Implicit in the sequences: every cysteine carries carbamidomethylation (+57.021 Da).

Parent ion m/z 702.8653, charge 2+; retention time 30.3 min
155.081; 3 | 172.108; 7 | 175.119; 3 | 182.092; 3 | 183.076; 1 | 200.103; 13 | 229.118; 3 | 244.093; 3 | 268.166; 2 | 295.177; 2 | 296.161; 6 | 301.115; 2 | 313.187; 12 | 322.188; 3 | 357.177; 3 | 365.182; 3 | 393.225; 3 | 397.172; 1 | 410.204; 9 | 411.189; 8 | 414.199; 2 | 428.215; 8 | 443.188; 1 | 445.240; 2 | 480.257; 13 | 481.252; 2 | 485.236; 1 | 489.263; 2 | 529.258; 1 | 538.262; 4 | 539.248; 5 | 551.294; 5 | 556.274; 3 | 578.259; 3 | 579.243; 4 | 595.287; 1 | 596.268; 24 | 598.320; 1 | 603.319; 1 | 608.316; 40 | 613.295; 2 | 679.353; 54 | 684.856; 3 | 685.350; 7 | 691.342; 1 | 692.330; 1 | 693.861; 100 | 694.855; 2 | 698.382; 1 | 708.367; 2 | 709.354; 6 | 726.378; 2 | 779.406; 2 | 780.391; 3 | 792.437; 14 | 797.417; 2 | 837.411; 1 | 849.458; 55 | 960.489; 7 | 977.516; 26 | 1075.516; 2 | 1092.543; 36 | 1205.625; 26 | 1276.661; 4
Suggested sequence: QALDQGLAGASAFR (very strong)
Calculated mass: 1403.7157 Da
Share of listed intensity explained: 93%
Organism: Ferrimicrobium acidiphilum
Order not fixed by the main ion series: none
Peak assignments: prec-H2O++ at 693.861, y(9)+ at 849.458, y(7)+ at 679.353, y(6)+ at 608.316, y(11)+ at 1092.543, y(10)+ at 977.516, y(12)+ at 1205.625, b(6)-NH3+ at 596.268, y(8)+ at 792.437, y(4)+ at 480.257, b(2)+ at 200.103, b(3)+ at 313.187, b(4)-H2O+ at 410.204, b(4)+ at 428.215, b(4)-NH3+ at 411.189, a(2)+ at 172.108, y(10)-NH3+ at 960.489, b(7)-NH3+ at 709.354, b(3)-NH3+ at 296.161, y(5)+ at 551.294, b(5)-NH3+ at 539.248, b(5)-H2O+ at 538.262, y(13)+ at 1276.661, internal-DQ at 244.093, y(3)+ at 393.225, y(2)+ at 322.188, y(1)+ at 175.119, b(8)-NH3+ at 780.391, b(5)+ at 556.274, b(2)-H2O+ at 182.092, internal-LDQ at 357.177, internal-LD at 229.118, b(7)+ at 726.378, b(3)-H2O+ at 295.177, b(7)-H2O+ at 708.367, y(10)++ at 489.263, b(6)+ at 613.295, b(8)+ at 797.417, internal-LDQG at 414.199, y(11)-NH3+ at 1075.516, b(8)-H2O+ at 779.406, internal-DQG at 301.115, b(9)-NH3+ at 837.411, b(2)-NH3+ at 183.076, b(6)-H2O+ at 595.287, y(12)++ at 603.319, a(7)+ at 698.382

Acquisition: Species sampled: Ferrimicrobium acidiphilum DSM 19497. Sample conditions: strain: DSM 19497; material: cells. enzyme=trypsin. Data were collected with HCD fragmentation on Orbitrap Fusion.